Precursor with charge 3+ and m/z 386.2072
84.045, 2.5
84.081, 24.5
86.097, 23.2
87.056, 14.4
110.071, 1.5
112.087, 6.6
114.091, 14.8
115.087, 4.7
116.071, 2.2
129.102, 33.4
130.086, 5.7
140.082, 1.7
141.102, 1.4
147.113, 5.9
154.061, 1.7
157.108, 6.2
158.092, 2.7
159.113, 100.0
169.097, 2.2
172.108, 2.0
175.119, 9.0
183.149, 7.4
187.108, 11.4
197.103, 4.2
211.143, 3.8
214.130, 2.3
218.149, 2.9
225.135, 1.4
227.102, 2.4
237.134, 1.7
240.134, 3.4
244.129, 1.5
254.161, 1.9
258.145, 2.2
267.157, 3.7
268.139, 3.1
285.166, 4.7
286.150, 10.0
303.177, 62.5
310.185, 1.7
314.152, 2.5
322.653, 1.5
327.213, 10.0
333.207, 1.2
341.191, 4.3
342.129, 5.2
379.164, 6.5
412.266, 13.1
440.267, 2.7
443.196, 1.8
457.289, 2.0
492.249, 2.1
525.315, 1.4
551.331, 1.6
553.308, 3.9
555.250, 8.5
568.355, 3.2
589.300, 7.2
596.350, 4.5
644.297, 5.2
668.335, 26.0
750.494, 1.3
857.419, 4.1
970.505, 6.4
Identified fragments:
84.05: Imm-E-H2O
86.10: Imm-L/I
112.09: Imm-R-NH3
157.11: y1-H2O
158.09: y1-NH3
159.11: a2
169.10: b2-H2O
175.12: y1
187.11: b2
214.13: GR internal
227.10: PE internal
254.16: RP internal
285.17: y2-H2O
286.15: y2-NH3
303.18: y2
322.65: y5 2+
327.21: IGR internal
342.13: PED internal
644.30: y5
857.42: y7
970.51: y8
Proposed sequence: SVIGRPEDQR
How sure: 0.99
PTMs: none; Formula: C47H81N17O17; Precursor mass error: +0.1 ppm; Explained intensity: 53%; Bond coverage: 5 of 9; Observed mass: 1155.600 Da

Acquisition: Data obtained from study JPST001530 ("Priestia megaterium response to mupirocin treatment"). The biological source of the sample is Priestia megaterium NBRC 15308 = ATCC 14581. Sample conditions: strain: NBRC 15308 (ATCC 14581). Enzymatic digestion was performed using trypsin. Measured on Q Exactive.